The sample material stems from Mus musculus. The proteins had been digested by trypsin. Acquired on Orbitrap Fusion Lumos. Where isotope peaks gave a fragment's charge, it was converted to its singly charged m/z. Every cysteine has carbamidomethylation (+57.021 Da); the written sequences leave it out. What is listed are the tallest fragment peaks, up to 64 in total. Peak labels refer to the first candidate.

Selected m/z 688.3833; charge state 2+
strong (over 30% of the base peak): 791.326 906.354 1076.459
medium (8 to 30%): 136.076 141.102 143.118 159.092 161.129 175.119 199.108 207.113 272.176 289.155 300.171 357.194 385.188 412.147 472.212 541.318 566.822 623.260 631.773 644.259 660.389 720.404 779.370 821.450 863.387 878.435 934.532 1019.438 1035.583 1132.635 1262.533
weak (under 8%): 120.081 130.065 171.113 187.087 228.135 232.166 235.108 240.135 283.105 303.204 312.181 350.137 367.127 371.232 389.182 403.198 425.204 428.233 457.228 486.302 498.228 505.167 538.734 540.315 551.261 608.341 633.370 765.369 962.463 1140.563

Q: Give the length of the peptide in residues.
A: 13 residues long.

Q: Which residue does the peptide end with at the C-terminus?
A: Arginine, symbol R.

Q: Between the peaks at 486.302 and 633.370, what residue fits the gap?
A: Gap of 147.068 observed, consistent with residue mass 147.068 for phenylalanine (F).

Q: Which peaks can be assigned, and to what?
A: 175.119 (y1 +R), 486.302 (y4 +PTI), 633.370 (y5 +F), 720.404 (y6 +S), 821.450 (y7 +T), 934.532 (y8 +L), 1035.583 (y9 +T), 1132.635 (y10 +P), 566.822 (y10++), 608.341 (y11-H2O++), 120.081 (imm F)

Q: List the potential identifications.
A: AATPTLTSFPTIR (very high)

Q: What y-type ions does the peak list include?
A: y1, y4, y5, y6, y7, y8, y9 and y10.